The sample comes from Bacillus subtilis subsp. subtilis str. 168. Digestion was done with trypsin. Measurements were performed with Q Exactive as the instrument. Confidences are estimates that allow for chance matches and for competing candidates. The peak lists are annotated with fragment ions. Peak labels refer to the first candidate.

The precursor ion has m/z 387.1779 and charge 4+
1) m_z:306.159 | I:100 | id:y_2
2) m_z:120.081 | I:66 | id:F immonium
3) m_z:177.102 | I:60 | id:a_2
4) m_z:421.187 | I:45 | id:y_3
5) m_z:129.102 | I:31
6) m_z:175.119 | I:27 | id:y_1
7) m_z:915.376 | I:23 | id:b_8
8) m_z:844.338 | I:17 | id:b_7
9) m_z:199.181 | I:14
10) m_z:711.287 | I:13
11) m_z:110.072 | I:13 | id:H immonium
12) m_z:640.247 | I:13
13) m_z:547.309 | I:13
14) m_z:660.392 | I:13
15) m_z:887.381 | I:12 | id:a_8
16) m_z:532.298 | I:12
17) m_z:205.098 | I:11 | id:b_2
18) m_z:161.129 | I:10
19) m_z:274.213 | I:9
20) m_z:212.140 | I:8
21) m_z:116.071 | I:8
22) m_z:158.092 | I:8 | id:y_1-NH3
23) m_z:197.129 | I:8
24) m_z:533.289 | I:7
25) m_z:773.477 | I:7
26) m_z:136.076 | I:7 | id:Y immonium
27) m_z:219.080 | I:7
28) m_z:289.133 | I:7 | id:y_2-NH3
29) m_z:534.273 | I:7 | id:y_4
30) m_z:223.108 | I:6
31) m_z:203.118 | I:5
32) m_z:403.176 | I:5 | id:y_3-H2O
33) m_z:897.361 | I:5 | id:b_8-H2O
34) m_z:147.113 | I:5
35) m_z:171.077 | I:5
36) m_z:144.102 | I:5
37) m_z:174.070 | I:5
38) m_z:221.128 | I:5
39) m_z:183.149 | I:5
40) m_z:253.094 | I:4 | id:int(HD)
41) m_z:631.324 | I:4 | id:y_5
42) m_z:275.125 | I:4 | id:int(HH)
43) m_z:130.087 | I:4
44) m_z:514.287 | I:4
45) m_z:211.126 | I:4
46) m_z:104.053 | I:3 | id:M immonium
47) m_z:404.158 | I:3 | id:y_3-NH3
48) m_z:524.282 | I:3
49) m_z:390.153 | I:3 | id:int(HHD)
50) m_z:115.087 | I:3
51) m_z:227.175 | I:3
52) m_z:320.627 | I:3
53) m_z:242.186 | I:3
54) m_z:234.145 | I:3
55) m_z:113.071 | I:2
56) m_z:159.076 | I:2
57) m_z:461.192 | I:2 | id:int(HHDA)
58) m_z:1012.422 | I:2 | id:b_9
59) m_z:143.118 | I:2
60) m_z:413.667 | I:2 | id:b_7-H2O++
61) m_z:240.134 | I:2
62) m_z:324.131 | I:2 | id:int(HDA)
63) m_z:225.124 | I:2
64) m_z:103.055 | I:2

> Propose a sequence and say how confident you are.
GFSYHHDAPLDMR
Probability correct: 0.99
Other candidates: nothing close

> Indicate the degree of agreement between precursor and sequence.
From the calculated m/z, 387.1780, an error of -0.4 ppm follows.

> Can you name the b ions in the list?
b2, b7, b8 and b9.

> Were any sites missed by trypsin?
Count: 0.